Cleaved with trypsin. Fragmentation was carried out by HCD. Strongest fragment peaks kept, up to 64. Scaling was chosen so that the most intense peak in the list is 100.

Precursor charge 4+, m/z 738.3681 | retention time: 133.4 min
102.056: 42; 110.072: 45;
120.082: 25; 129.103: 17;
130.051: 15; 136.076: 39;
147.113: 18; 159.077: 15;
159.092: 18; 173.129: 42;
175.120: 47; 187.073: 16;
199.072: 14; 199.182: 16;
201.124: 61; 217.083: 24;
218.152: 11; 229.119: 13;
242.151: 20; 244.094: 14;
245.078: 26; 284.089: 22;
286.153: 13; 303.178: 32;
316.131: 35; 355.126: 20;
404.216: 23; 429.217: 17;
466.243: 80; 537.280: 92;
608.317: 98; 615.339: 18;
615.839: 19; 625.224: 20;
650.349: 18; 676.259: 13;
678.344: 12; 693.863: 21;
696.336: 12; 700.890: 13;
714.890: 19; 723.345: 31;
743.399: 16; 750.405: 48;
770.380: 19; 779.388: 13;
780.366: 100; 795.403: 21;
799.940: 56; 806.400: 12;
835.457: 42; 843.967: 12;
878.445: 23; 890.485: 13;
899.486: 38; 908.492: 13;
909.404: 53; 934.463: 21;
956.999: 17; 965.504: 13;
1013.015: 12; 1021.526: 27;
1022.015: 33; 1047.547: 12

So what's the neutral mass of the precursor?
2949.443 Da, where the mass equals 4 times (m/z − 1.00728).

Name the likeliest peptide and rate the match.
LSGTEAHVLGLVNHAVAQN[Deamidated]EEGDAAYQR
Confidence: probable
Runners-up: LSGTEAHVLGLVNHAVAQ[Deamidated]NEEGDAAYQR (outside chance)

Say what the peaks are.
mz,ion
780.366,y(7)
608.317,y(5)
537.280,y(4)
466.243,y(3)
201.124,b(2)
799.940,b(16)++
909.404,y(8)
750.405,b(15)++
175.120,y(1)
110.072,imm H
102.056,imm E
173.129,a(2)
835.457,b(17)++
136.076,imm Y
899.486,b(18)++
303.178,y(2)
723.345,y(6)
1021.526,b(20)++
245.078,int. N[Deamidated]E
217.083,int. N[Deamidated]E-CO
795.403,b(8)
242.151,int. AVA
714.890,b(14)++
956.999,b(19)++
187.073,int. EG
159.077,int. GT
244.094,int. QN[Deamidated]
908.492,b(9)
286.153,y(2)-NH3
890.485,b(9)-H2O
965.504,b(10)
696.336,b(7)
1013.015,b(20)-NH3++

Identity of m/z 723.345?
The ion observed at m/z 723.345 is y(6). It represents the last 6 residues (DAAYQR), charge 1+.

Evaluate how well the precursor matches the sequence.
Taking 738.3627 as the calculated m/z, the error equals +7.3 ppm.

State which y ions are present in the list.
y1, y2, y3, y4, y5, y6, y7 and y8.